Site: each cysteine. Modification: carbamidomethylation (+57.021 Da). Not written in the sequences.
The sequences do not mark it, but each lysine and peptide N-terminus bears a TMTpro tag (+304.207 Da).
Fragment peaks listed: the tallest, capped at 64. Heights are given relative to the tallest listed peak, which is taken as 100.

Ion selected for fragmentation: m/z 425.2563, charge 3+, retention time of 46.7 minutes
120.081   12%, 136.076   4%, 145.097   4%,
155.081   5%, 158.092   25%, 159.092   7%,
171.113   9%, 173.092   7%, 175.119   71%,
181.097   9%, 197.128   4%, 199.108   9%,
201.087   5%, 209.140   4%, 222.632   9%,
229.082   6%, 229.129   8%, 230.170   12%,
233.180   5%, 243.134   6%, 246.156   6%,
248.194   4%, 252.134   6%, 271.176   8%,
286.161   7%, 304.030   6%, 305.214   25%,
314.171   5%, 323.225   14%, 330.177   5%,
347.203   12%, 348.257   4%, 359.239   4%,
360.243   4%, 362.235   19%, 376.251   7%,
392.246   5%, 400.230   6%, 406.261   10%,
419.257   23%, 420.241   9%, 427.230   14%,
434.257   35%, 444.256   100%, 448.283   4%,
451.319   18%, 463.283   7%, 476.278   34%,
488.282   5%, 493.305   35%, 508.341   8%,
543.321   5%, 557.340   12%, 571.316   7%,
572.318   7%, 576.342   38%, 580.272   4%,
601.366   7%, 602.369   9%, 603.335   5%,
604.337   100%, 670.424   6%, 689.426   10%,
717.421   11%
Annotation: y1 at 175.119, y2 at 246.156, y3 at 347.203, y4 at 444.256, y4²⁺ at 222.632, y5 at 557.340, y6 at 670.424, b1 at 362.235, b2 at 419.257, b3 at 476.278, b4 at 604.337, b5 at 717.421, y1-NH3 at 158.092, y2-NH3 at 229.129, y3-NH3 at 330.177, y4-NH3 at 427.230, a3 at 448.283, a4 at 576.342, a5 at 689.426, internal TA-CO at 145.097, internal TA-H2O at 155.081, internal PT-CO at 171.113, internal TA at 173.092, internal PT-H2O at 181.097, internal PT at 199.108, tag ion at 305.214
What it could be:
1) GGGQIIPTAR (confident, 99%)
Modifications: only the fixed ones | Precursor error: -0.3 ppm | Share of listed intensity explained: 64% | Cleavages seen: 9 of 9 | Neutral mass: 1272.747 Da

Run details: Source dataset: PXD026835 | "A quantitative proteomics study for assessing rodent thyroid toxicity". Species: Rattus norvegicus. Tissue lysed in RIPA buffer with inhibitors; SP3 digestion with trypsin; TMTpro 16-plex labelling; two fractions; nano-LC (UltiMate 3000, NanoMate ESI) on Q Exactive HF, top-15 data-dependent acquisition. The sample: strain: Wistar (RjHan:WI), male; material: liver; fraction: 2. The digest was prepared with trypsin. Acquired on Q Exactive HF with HCD.